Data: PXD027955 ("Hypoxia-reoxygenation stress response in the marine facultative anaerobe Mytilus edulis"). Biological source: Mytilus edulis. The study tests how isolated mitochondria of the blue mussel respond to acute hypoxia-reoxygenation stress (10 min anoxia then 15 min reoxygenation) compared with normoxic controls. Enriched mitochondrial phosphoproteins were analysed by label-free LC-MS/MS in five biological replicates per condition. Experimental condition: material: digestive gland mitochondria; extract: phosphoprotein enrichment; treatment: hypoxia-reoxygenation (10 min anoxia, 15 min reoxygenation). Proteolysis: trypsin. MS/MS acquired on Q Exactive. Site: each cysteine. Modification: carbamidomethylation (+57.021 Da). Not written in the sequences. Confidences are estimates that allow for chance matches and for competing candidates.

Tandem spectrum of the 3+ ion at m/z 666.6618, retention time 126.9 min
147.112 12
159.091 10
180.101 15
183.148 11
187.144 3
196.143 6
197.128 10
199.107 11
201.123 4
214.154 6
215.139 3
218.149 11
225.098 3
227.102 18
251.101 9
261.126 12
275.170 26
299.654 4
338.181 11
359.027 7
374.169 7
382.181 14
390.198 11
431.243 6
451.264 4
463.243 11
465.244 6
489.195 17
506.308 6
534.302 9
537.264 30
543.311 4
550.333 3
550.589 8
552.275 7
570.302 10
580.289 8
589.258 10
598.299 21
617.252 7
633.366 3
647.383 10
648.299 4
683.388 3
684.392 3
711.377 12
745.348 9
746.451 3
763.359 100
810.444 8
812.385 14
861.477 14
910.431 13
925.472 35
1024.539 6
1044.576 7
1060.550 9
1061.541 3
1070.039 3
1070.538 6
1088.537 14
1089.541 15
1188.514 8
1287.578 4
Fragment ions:
m/z 763.359: y7
m/z 925.472: b8
m/z 537.264: y5
m/z 275.170: y3
m/z 598.299: b5
m/z 227.102: int. PE
m/z 489.195: int. PEFD
m/z 1089.541: b9 isotope
m/z 861.477: b8-64
m/z 382.181: y7^2+
m/z 1088.537: b9
m/z 910.431: y8
m/z 261.126: b2
m/z 147.112: y1
m/z 711.377: b6
m/z 338.181: int. LSH
m/z 463.243: b8^2+
m/z 199.107: int. PE-28
m/z 390.198: y4
m/z 218.149: y2
m/z 570.302: a5
m/z 197.128: b2-64
m/z 647.383: b6-64
m/z 1060.550: a9
m/z 534.302: b5-64
m/z 745.348: y7-18
m/z 810.444: b7
m/z 580.289: b5-18
m/z 1188.514: y10
m/z 374.169: int. FPE
m/z 617.252: int. PEFDGA
m/z 1024.539: b9-64
m/z 465.244: int. HLVD
m/z 1070.538: b9-18
m/z 299.654: b5^2+
m/z 201.123: y2-17
m/z 648.299: y6-18
m/z 451.264: int. LSHL
m/z 1287.578: y11
m/z 225.098: int. SH
m/z 746.451: b7-64
m/z 683.388: a6
Candidate sequences: {"IM(+15.99)LSHLVDYFPEFDGAK": "99%"}
Monoisotopic mass: 1996.9605 Da
Precursor mass error: +1.6 ppm
Explained intensity: 79%
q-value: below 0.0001
Stretches of unproven order: I1-M2, L3-H5, P11-E12